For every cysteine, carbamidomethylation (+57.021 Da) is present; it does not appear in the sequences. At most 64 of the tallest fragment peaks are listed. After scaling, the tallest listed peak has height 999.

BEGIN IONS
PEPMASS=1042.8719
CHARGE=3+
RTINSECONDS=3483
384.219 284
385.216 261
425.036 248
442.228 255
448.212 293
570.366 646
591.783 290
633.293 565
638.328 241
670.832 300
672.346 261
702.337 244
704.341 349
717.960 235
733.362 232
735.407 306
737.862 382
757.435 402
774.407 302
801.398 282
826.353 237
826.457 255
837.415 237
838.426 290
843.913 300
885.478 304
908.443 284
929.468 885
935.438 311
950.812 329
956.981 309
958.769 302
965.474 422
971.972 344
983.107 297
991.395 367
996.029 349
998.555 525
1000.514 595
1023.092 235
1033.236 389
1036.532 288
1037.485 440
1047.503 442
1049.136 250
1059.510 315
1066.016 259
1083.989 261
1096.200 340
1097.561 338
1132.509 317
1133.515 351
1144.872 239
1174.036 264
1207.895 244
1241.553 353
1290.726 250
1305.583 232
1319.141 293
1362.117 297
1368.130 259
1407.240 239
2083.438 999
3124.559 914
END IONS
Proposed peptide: EAIKGDFPTSEVEAAGAALAAELEADPAAALK
Confidence: 90%
Mods: none | Formula: C137H220N34O49 | Calculated mass: 3125.5768 Da | Explained intensity: 20% | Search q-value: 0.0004 | Neutral mass: 3125.594 Da
Peak assignments: 929.468 b19++ | 570.366 y6 | 1000.514 b21++ | 998.555 y10 | 737.862 b14++ | 885.478 y9 | 1319.141 b27-NH3++ | 702.337 b13++ | 1407.240 y29++ | 837.415 b17++

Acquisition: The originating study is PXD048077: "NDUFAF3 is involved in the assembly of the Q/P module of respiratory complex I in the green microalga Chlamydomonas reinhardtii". The sample was sourced from Chlamydomonas reinhardtii. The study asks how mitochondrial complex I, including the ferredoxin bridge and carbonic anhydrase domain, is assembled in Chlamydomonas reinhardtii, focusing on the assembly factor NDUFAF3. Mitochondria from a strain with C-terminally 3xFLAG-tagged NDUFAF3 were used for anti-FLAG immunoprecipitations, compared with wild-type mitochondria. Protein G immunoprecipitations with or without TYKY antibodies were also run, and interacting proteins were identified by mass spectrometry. Sample conditions: material: purified mitochondria; extract: immunoprecipitation eluate. The digest was prepared with trypsin. The instrument in this experiment was Q Exactive.